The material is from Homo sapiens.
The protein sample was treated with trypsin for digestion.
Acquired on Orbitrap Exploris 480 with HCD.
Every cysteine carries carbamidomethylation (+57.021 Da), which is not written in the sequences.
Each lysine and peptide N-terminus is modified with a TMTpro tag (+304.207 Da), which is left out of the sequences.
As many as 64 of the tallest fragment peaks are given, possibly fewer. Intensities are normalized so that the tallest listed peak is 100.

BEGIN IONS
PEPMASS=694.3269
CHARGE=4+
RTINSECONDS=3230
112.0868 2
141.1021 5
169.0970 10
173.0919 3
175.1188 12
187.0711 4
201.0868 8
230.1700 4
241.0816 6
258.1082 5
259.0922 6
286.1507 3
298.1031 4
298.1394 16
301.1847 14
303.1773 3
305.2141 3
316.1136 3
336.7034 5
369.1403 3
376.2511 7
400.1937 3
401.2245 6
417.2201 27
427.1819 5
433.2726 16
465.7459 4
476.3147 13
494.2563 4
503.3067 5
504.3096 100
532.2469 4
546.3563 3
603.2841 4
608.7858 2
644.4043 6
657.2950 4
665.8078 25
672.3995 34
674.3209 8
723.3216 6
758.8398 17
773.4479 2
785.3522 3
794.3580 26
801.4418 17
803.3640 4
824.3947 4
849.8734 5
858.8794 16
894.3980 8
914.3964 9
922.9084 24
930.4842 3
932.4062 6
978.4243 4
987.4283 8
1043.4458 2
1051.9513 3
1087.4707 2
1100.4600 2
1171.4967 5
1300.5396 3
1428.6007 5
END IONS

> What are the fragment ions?
175.12 y1, 303.18 y2, 417.22 y3, 532.25 y4, 603.28 y5, 674.32 y6, 803.36 y7, 932.41 y8, 608.79 y10++, 665.81 y11++, 723.32 y12++, 758.84 y13++, 794.36 y14++, 858.88 y15++, 894.40 y16++, 922.91 y17++, 987.43 y18++, 1051.95 y19++, 1087.47 y20++, 376.25 b1, 433.27 b2, 504.31 b3, 672.40 b5, 801.44 b6, 930.48 b7, 286.15 y2-NH3, 400.19 y3-NH3, 657.30 y6-NH3, 785.35 y7-H2O, 914.40 y8-H2O, 1428.60 y12-NH3, 849.87 y15-H2O++, 978.42 y18-H2O++, 1043.45 y19-NH3++, 476.31 a3, 644.40 a5, 773.45 a6, 141.10 int AP-CO, 169.10 int AP, 173.09 int AE-CO, 187.07 int EG, 201.09 int AE, 241.08 int EE-H2O, 258.11 int EGA, 259.09 int EE, 298.10 int EEG-H2O, 298.14 int PAE, 316.11 int EEG, 427.18 int PAEE, 112.09 immonium R-NH3, 305.21 whole tag

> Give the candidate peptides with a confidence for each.
AGAPAEEGAEAADNQREEAADNQR 0.99

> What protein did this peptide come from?
Coiled-coil domain-containing protein 8 (CCDC8, Q9H0W5), residues 345 to 368.

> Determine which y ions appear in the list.
y1, y2, y3, y4, y5, y6, y7, y8, y10, y11, y12, y13, y14, y15, y16, y17, y18, y19 and y20.